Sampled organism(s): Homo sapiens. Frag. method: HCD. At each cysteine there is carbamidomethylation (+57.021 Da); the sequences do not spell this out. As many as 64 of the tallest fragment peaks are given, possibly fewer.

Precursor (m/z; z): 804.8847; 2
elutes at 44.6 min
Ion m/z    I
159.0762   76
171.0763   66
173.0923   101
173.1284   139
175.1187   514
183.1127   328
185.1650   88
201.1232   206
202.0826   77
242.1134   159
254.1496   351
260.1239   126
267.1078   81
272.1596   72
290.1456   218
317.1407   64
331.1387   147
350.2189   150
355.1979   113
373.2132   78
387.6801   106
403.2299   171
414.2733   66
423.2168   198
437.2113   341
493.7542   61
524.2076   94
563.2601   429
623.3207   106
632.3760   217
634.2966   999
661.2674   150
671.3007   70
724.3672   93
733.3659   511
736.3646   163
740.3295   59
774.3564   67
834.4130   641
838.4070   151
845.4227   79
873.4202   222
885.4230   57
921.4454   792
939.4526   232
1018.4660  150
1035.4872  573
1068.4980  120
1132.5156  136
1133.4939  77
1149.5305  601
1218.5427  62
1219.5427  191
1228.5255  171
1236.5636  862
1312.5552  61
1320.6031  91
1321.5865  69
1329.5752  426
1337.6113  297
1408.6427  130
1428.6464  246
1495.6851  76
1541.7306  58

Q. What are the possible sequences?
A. LSATSNNSTVACIDR
Reliability: firm, 99%
Runners-up: n/a

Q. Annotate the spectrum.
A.
159.0762 → internal SA
173.0923 → internal AT
173.1284 → a2
175.1187 → y1
183.1127 → b2-H2O
201.1232 → b2
202.0826 → internal SN
242.1134 → internal SAT-H2O
254.1496 → b3-H2O
260.1239 → internal SAT
272.1596 → b3
290.1456 → y2
355.1979 → b4-H2O
403.2299 → y3
563.2601 → y4
634.2966 → y5
671.3007 → b7-NH3
733.3659 → y6
834.4130 → y7
921.4454 → y8
1018.4660 → y9-NH3
1035.4872 → y9
1149.5305 → y10
1218.5427 → y11-H2O
1219.5427 → y11-NH3
1236.5636 → y11
1337.6113 → y12
1408.6427 → y13
1495.6851 → y14

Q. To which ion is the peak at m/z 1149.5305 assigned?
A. m/z 1149.5305 is labelled y10, which refers to the last 10 residues (NNSTVACIDR), charge 1+.

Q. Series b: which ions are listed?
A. b2 and b3.

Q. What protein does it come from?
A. Epidermal growth factor receptor (EGFR, P00533), residues 1038 to 1052.

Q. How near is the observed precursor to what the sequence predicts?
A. Error in ppm: -1.5 (calculated m/z 804.8859).